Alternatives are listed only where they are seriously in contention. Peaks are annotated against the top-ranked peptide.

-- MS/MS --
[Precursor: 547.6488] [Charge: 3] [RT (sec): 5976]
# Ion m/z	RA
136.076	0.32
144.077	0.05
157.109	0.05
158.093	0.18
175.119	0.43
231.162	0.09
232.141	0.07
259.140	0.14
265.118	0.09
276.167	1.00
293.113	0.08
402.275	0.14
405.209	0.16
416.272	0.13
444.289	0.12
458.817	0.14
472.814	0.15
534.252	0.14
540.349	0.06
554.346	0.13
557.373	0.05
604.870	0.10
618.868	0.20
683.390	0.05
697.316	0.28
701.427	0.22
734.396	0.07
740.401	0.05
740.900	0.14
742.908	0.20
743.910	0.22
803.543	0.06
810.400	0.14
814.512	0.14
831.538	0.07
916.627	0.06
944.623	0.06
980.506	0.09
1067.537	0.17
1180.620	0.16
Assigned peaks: 136.076 imm(Y), 157.109 y1-H2O, 158.093 y1-NH3, 175.119 y1, 231.162 b1(2+), 259.140 y2-NH3, 265.118 int. YE-CO, 276.167 y2, 293.113 int. YE, 405.209 y3, 416.272 b5(2+), 472.814 b6(2+), 534.252 y4, 554.346 b7(2+), 557.373 b2-NH3, 618.868 b8(2+), 683.390 b9(2+), 697.316 y5, 701.427 b4-NH3, 803.543 a5, 810.400 y6, 814.512 b5-NH3, 831.538 b5, 916.627 a6, 944.623 b6, 980.506 y8, 1067.537 y9, 1180.620 y10
Best candidate: (tmtpro)-RISGLIYEETR
How sure: 0.99
Mass error: +1.7 ppm
Bonds covered: 9 of 10
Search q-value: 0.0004
Measured neutral mass: 1639.925 Da

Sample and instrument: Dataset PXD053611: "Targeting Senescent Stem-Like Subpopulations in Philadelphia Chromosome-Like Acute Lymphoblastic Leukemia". This sample is of Mus musculus origin. Sample details: run type: fraction series; material: leukemia cells from xenograft; health: CRLF2-rearranged Ph-like B-cell acute lymphoblastic leukemia; treatment: ruxolitinib in vivo; extract: TiO2 phosphopeptide enrichment; mixed channels: ruxolitinib 0, 3, 7, 28, 56 days in two xenograft models; fraction: 19. Digestion was done with trypsin. Spectra were acquired by HCD fragmentation; the instrument was Q Exactive HF.